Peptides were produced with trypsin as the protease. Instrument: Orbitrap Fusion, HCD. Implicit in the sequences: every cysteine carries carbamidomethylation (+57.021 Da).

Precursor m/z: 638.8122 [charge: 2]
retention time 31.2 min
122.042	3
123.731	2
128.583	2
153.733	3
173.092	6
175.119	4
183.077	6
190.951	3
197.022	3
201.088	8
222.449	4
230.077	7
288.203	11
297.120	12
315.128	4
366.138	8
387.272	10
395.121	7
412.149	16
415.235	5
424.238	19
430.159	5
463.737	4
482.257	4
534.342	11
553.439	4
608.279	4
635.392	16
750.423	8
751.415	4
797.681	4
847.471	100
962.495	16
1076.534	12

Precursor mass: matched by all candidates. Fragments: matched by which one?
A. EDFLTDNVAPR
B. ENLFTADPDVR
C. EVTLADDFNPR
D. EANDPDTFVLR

EANDPDTFVLR, choice D. Looking at matched b and y ions, we get 1 for A, 1 for B, 1 for C and 13 for D.

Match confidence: very strong
Identified fragments: 175.119 is y1, 288.203 is y2, 387.272 is y3, 534.342 is y4, 635.392 is y5, 750.423 is y6, 847.471 is y7, 424.238 is y7++, 962.495 is y8, 1076.534 is y9, 201.088 is b2, 315.128 is b3, 430.159 is b4, 415.235 is y7-H2O++, 183.077 is b2-H2O, 297.120 is b3-H2O, 412.149 is b4-H2O, 173.092 is a2, 230.077 is int. ND